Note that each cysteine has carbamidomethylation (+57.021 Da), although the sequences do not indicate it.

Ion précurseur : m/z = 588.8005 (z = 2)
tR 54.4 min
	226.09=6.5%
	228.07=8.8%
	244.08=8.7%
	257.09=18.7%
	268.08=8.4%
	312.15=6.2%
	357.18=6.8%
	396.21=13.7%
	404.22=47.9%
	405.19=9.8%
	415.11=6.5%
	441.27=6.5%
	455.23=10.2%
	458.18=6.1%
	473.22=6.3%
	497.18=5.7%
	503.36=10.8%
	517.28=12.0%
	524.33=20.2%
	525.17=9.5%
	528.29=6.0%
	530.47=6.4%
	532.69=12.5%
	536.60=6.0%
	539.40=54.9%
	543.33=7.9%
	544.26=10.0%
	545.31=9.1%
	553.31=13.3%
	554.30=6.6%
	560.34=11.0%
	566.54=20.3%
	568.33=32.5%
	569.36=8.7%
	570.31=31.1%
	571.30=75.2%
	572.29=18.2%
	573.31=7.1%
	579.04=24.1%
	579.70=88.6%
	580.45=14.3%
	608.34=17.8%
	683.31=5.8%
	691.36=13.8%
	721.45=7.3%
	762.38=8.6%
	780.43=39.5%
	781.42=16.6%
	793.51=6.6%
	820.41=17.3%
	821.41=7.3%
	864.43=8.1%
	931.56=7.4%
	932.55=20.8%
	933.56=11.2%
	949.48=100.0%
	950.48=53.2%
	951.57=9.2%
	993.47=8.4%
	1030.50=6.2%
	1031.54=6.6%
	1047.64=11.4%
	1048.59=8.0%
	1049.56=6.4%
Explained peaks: 441.27 = y3 +FFK, 691.36 = y5 +SY, 820.41 = y6 +E, 949.48 = y7 +E, 539.40 = y8²⁺ +K, 228.07 = b2 +VK, 357.18 = b3 +E, 1030.50 = b8, 931.56 = y7-H2O, 458.18 = a4, 579.70 = precursor-H2O²⁺, 821.41 = y6+i, 950.48 = y7+i
Best hit: VKEESYFFK, confident
Mods: none
Molecular formula: C57H81N11O16
Calculated monoisotopic mass: 1175.5863 Da
Share of listed intensity explained: 35%
Backbone bonds with an ion: 6 of 8
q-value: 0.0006
Protein match: Methionine--tRNA ligase (metG, A0A7V9Z9S7)
Protein positions: 155-163
Stretches of unproven order: S5-Y6

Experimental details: Sample origin: Thermaerobacillus caldiproteolyticus. Experimental condition: strain: 1A02591; material: culture supernatant (secretome); medium: casein medium (0.3% casein, 0.2% yeast extract, artificial seawater, pH 7.5); time: 12 h growth at 55°C; extract: TCA/acetone precipitated proteins, trypsin digest; genome: JAEILW000000000. Proteolytic enzyme: trypsin. Fragmentation was carried out by CID, with LTQ Orbitrap Elite as the instrument. Expect fragment mass errors of up to 0.5 m/z.